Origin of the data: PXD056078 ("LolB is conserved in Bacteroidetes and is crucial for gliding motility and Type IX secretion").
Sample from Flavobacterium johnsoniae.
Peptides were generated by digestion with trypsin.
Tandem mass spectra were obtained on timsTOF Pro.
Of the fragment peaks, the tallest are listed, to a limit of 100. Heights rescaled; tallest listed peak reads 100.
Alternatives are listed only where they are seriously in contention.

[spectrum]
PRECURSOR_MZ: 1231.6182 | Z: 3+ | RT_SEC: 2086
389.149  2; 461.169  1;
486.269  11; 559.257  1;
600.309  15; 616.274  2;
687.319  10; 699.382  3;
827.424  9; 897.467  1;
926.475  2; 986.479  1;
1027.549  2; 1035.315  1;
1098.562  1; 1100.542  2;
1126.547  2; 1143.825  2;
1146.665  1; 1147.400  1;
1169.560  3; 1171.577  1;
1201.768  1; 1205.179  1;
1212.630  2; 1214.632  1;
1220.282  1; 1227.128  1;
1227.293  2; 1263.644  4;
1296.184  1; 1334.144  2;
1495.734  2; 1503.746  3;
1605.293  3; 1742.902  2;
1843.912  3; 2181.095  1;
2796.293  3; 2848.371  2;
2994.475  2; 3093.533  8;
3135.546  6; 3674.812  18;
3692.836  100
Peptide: C[Carbamidomethyl]DIAVGAPLNSAPTQQVQTTQAQTGQTVQVNPNQK, probability 0.90
Share of listed intensity explained: 73%
Bonds covered: 14 of 34
Source protein: Hypothetical lipoprotein (Fjoh_1339, A5FK94)
Residues: 82-116
Organism: Flavobacterium johnsoniae
Order not fixed by the main ion series: C1-I3, A4-V5, P8-L9, N10-A12, P13-Q15, Q16-Q21, A22-T24, G25-Q26, T27-V28, P32-K35
Annotated peaks:
486.269	y(4)
600.309	y(5)
699.382	y(6)
827.424	y(7)
1027.549	y(9)
1212.630	y(11)
1503.746	y(28) 2+
389.149	b(3)
559.257	b(5)
616.274	b(6)
687.319	b(7)
897.467	b(9)
1169.560	b(12)
1495.734	b(15)
2181.095	b(21)
2994.475	b(29)
3093.533	b(30)
2848.371	b(28)-H2O
3692.836	precursor